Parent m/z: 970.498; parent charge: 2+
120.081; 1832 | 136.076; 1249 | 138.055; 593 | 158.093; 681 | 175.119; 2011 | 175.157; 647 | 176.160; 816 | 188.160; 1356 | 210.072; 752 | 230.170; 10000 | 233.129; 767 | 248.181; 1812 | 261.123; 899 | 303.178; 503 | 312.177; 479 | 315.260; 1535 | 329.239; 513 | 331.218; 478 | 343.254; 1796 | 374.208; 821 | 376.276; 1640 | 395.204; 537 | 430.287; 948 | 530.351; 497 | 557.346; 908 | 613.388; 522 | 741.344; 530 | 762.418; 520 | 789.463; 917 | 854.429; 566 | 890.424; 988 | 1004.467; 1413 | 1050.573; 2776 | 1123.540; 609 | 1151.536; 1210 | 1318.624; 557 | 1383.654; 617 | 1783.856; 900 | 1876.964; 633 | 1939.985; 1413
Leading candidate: [TMT6plex]-LSQGC[Carbamidomethyl]DGGFPYLIAGR
Estimated probability: 0.90
Formula: C83[13C]4H135N22[15N]O25S
Share of listed intensity explained: 65%
Bond coverage: 7 of 15
Precursor neutral mass: 1938.981 Da
Peak assignments:
120.081: F immonium
136.076: Y immonium
158.093: y1-NH3+
175.119: y1+
230.170: tag ion
303.178: y3+
315.260: a1+
343.254: b1+
374.208: int PYL
430.287: b2+
530.351: a3+
789.463: y7+
890.424: b6+
1004.467: b8+
1050.573: y10+
1123.540: a9+
1151.536: b9+
1939.985: parent+

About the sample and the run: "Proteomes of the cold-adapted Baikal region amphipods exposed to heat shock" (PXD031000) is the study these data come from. Sample details: organism: Eulimnogammarus verrucosus; material: whole body; mixed conditions: heat shock (24.6 °C, 24 h), control 6 °C before and after exposition, pooled reference. The protease here was trypsin. The instrument was Q Exactive. Multiply charged fragments may be listed at their singly charged m/z, since the data were charge-deconvoluted.